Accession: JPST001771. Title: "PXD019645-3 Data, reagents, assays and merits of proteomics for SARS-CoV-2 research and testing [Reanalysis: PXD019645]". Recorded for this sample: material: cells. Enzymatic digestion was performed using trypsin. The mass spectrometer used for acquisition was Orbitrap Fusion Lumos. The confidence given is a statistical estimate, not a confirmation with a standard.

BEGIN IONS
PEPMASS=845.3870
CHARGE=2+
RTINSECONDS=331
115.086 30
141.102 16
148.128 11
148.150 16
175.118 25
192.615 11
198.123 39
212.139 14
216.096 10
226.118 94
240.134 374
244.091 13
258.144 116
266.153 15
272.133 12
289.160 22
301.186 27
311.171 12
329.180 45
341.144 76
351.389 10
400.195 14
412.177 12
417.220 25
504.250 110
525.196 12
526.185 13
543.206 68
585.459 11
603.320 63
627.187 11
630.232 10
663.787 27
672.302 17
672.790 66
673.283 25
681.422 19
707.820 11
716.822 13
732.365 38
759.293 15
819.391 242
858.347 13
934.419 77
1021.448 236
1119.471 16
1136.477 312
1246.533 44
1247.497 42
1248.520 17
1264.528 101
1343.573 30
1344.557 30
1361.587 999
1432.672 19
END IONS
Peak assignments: y12 = 1361.587, b3-H2O = 240.134, y10 = 1136.477, y7 = 819.391, y9 = 1021.448, b3 = 258.144, y4 = 504.250, y11 = 1264.528, int PQ = 226.118, y8 = 934.419, int PQD = 341.144, int PQDSD = 543.206, y12-NH3^2 = 672.790, y5 = 603.320, b4 = 329.180, y11-H2O = 1246.533, y11-NH3 = 1247.497, int PQ-CO = 198.123, y6 = 732.365, y12-NH3 = 1344.557, y12-H2O = 1343.573, a4 = 301.186, y3 = 417.220, y1 = 175.118, y2 = 289.160, y3-NH3 = 400.195, y13^2 = 716.822, int QD = 244.091, y2-NH3 = 272.133, b4-H2O = 311.171, int PQDSDS = 630.232, int SQ = 216.096
Sequences that fit: {"GSLAPQDSDSEVSQNR": "very strong"}
PTMs: none | Monoisotopic mass: 1688.7602 Da | Explained intensity: 90% | Precursor neutral mass: 1688.759 Da | Residues whose order the peaks leave open: G1-L3